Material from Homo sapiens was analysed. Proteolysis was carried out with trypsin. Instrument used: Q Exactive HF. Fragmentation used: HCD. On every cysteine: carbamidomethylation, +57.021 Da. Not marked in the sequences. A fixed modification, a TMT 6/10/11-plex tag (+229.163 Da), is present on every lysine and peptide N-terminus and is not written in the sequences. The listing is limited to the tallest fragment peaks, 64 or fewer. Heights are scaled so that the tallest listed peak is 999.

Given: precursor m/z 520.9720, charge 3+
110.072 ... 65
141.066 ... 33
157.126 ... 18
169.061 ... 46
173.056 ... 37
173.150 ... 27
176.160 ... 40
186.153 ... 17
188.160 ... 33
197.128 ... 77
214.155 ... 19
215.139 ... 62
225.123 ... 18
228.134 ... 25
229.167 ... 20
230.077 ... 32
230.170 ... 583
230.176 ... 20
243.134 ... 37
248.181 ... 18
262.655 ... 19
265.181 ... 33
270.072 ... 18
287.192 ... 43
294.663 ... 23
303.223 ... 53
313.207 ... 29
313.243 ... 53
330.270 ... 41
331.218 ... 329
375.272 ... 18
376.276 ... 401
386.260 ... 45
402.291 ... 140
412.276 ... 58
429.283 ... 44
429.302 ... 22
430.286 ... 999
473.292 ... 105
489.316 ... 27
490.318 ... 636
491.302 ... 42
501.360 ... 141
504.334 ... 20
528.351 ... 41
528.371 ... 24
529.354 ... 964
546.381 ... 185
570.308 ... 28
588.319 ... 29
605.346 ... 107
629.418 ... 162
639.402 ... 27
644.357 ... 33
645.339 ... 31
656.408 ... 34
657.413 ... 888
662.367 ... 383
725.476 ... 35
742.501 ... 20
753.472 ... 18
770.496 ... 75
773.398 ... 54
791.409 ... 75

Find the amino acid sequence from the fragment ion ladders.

Since the precursor at m/z 520.9720 has charge 3+, its neutral mass is 1559.894 Da.

y ladder as read from the C-terminus, with water plus a proton (19.018) as the base:
y1 376.276: +357.258 = K(+229.16)
y2 490.318: +114.042 = N
y3 605.346: +115.028 = D
y4 662.367: +57.021 = G
y5 791.409: +129.042 = E
Taking the last y ion from MH+ leaves 769.49 = a stretch that the mass alone does not identify

b series, read from the N-terminus, beginning at a proton (1.007):
b1 331.218: +330.211 = T with the terminal +229.16
b2 430.286: +99.068 = V
b3 529.354: +99.068 = V
b4 657.413: +128.059 = Q
b5 770.496: +113.083 = L/I

The matching sequence is TVVQLEGDNK, which has a calculated mass of 1559.892 Da. Note that the steps do not separate L from I.

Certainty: 0.99
Labelled peaks:
| m/z | ion |
|---|---|
| 173.06 | GD internal |
| 215.14 | LE-CO internal |
| 225.12 | LE-H2O internal |
| 228.13 | VQ internal |
| 230.08 | DN internal |
| 230.17 | cleaved tag |
| 243.13 | LE internal |
| 294.66 | y3-NH3++ |
| 303.22 | a1+ |
| 331.22 | b1+ |
| 376.28 | y1+ |
| 402.29 | a2+ |
| 412.28 | b2-H2O+ |
| 430.29 | b2+ |
| 473.29 | y2-NH3+ |
| 490.32 | y2+ |
| 501.36 | a3+ |
| 529.35 | b3+ |
| 588.32 | y3-NH3+ |
| 605.35 | y3+ |
| 629.42 | a4+ |
| 639.40 | b4-H2O+ |
| 644.36 | y4-H2O+ |
| 645.34 | y4-NH3+ |
| 657.41 | b4+ |
| 662.37 | y4+ |
| 742.50 | a5+ |
| 753.47 | b5-NH3+ |
| 770.50 | b5+ |
| 773.40 | y5-H2O+ |
| 791.41 | y5+ |